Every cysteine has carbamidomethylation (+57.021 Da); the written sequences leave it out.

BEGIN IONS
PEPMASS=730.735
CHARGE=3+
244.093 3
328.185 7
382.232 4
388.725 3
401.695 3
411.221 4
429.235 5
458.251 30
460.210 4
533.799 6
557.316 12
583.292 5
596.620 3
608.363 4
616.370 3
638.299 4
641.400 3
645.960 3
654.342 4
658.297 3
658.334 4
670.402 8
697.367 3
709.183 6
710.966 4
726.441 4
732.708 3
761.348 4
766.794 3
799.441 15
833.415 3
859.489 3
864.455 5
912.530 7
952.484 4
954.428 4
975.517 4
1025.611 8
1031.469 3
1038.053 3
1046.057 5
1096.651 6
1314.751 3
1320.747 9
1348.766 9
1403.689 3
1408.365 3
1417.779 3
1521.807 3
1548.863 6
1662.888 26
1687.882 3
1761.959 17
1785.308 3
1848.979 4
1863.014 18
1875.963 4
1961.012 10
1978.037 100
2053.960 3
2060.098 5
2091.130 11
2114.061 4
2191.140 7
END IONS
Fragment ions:
458.251,y3
557.316,y4
670.402,y5
799.441,y6
912.530,y7
1025.611,y8
1096.651,y9
1320.747,y11
1548.863,y13
1662.888,y14
1761.959,y15
1863.014,y16
1978.037,y17
2091.130,y18
1046.057,y18^2+
328.185,b3
429.235,b4
583.292,b11^2+
608.363,y10-H2O^2+
1961.012,y17-NH3
411.221,b4-H2O
244.093,internal-NE
Peptide candidates:
* VLDTVNEVSHALLELVPWR: almost certain, 99%
Formula: C100H160N26O29 | Theoretical neutral mass: 2189.1845 Da | Explained intensity: 66% | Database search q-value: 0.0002 | From protein: Microtubule-actin cross-linking factor 1, isoforms 6/7 (Macf1, Q69ZZ9) | Position in protein: 1540-1558 | Precursor neutral mass: 2189.183 Da | Specificity: one end was not made by the enzyme | Order taken from the database: E7-V8, S9-H10, P17-R19

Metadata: The sample analysed here came from Mus musculus. The sample: treatment: proximity-dependent biotinylation of Lima1 interactors; extract: anti-biotin antibody enrichment of biotinylated peptides. The proteins had been digested by trypsin. Instrument = timsTOF Pro. Fragment m/z values are singly charged equivalents where a charge could be assigned, and as recorded otherwise.